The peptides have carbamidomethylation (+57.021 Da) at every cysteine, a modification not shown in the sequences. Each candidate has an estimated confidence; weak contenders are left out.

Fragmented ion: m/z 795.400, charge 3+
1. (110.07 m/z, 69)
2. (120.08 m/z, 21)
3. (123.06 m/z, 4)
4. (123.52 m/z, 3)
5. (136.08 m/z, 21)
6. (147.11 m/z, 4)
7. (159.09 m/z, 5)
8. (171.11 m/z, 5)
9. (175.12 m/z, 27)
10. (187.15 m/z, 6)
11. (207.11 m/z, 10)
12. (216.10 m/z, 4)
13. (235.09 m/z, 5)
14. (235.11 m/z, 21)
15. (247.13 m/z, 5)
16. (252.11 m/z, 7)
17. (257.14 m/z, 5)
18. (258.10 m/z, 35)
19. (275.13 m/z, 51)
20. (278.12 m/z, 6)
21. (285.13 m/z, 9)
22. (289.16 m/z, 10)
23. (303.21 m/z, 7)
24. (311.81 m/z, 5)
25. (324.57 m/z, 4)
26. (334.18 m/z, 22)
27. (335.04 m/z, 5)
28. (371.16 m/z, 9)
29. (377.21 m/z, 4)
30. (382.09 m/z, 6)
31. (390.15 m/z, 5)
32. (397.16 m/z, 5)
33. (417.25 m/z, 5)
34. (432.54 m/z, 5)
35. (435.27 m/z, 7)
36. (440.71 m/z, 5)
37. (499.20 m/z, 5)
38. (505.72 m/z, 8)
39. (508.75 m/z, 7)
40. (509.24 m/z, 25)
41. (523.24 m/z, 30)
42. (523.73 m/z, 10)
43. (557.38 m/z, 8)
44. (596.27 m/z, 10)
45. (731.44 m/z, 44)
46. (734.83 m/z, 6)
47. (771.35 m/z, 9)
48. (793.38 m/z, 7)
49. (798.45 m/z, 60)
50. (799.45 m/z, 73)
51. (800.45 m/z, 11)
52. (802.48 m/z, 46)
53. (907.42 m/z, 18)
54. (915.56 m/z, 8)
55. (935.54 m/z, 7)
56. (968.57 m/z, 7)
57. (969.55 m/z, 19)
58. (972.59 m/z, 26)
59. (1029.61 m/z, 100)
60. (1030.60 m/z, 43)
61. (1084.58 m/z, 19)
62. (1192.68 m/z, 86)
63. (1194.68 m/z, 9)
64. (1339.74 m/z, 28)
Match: HHNYLQNHFYGGLASSALVVR picked at isotope +1 (likely, 75%); or HHNYLQN(+0.98)HFYGGLASSALVVR (unlikely, 10%)
From protein: Amine oxidase [copper-containing] 2 (AOC2, O75106) | Protein's organism: Homo sapiens | Measured neutral mass: 2383.178 Da (M+1 peak)
Fragment ions for the leading candidate: 1029.61 is y11 | 1192.68 is y12 | 110.07 is imm H | 275.13 is b2 | 802.48 is y8 | 731.44 is y7 | 1339.74 is y13 | 175.12 is y1 | 972.59 is y10 | 120.08 is imm F | 136.08 is imm Y | 907.42 is b7 | 596.27 is b9++ | 285.13 is internal HF | 371.16 is b3-H2O | 915.56 is y9 | 557.38 is y5 | 793.38 is b6 | 252.11 is internal HN | 278.12 is internal NY | 734.83 is b12++ | 171.11 is internal GL | 257.14 is internal HF-CO | 247.13 is a2

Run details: Source organism: Homo sapiens. Peptides were produced with trypsin as the protease. Which fragmentation method? HCD.